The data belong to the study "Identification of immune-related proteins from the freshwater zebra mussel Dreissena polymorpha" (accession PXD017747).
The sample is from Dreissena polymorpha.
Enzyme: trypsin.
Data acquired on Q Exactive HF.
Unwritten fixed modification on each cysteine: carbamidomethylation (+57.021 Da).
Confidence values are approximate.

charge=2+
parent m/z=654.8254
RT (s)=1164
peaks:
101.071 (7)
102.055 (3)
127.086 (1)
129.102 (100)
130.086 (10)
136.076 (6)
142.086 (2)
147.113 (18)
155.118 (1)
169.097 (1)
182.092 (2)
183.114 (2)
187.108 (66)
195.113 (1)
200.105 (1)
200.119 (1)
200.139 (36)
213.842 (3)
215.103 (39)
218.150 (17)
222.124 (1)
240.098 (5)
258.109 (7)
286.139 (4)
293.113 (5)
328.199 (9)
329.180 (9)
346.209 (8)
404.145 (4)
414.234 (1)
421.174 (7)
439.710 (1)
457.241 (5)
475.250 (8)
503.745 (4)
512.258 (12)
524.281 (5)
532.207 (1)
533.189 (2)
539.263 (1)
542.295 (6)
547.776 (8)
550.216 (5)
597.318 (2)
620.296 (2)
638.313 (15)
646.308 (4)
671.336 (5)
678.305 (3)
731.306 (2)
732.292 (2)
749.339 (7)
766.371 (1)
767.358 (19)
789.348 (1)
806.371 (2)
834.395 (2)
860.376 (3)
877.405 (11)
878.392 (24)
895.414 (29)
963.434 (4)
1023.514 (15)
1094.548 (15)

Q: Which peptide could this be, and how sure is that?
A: DVAKQEYEQAK
Assignment confidence: confident

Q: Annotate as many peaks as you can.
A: {"y1-H2O+": 129.10, "a2+": 187.11, "b2+": 215.10, "y2-H2O+": 200.14, "y7+": 895.41, "y7-NH3+": 878.39, "y6+": 767.36, "y1+": 147.11, "y2+": 218.15, "y8+": 1023.51, "y5+": 638.31, "y9+": 1094.55, "y8++": 512.26, "y7-H2O+": 877.41, "y1-NH3+": 130.09, "y3-NH3+": 329.18, "y3-H2O+": 328.20, "y3+": 346.21, "y9++": 547.78, "y4+": 475.25, "int QEY": 421.17, "y6-H2O+": 749.34, "immonium Q": 101.07, "int QE": 258.11, "b5+": 542.30, "immonium Y": 136.08, "b6+": 671.34, "int EY": 293.11, "int QEYE": 550.22, "int QE-H2O": 240.10, "b5-H2O+": 524.28, "y4-H2O+": 457.24, "b3+": 286.14, "y8-NH3++": 503.75, "b8+": 963.43, "precursor-NH3++": 646.31, "immonium E": 102.06, "b7+": 834.40, "int QA": 200.11, "y9-NH3++": 539.26, "b4+": 414.23}

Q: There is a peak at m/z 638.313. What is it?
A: The peak at m/z 638.313 is assigned to y5+, which represents the last 5 residues (YEQAK), charge 1+.

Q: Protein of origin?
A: Uncharacterized protein (DPMN_117771, A0A9D4JPL9), residues 95 to 105.

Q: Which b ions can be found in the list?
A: b2, b3, b4, b5, b6, b7 and b8.